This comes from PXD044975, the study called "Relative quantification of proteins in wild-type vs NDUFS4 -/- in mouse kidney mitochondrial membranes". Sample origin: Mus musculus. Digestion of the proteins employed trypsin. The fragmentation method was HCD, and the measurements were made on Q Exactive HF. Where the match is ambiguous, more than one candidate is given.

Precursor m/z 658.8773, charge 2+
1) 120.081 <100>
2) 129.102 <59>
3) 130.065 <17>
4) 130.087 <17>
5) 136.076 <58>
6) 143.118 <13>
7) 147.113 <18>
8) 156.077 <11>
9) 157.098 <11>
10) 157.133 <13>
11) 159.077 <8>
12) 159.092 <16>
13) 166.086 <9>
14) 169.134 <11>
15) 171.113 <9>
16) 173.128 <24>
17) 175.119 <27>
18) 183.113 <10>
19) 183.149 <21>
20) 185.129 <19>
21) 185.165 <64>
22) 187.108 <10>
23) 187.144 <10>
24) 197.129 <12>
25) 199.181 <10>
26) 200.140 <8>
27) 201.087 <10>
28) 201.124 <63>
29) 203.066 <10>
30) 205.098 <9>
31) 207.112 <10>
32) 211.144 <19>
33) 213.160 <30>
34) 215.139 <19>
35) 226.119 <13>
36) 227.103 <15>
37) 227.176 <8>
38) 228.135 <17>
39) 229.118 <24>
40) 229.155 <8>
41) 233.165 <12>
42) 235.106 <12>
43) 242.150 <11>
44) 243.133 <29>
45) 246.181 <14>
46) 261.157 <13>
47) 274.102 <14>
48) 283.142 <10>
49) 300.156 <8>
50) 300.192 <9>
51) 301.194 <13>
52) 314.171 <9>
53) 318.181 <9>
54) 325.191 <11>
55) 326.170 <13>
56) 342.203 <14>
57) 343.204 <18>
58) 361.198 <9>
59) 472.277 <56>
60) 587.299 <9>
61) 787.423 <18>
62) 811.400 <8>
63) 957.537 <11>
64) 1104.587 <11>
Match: VIFGISLDPEVK [very strong, 99%]
Share of listed intensity explained: 37%
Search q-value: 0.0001
Species: Mus musculus
Neutral mass: 1315.740 Da
Specificity: one end was not made by the enzyme
Fragment ions: imm F (120.081) | y1-H2O+ (129.102) | y1-NH3+ (130.087) | y1+ (147.113) | a2+ (185.165) | b2+ (213.160) | y2-NH3+ (229.155) | y2+ (246.181) | int. IFG (318.181) | int. LDP (326.170) | y4+ (472.277) | y5+ (587.299) | y7+ (787.423) | y9+ (957.537) | y10+ (1104.587)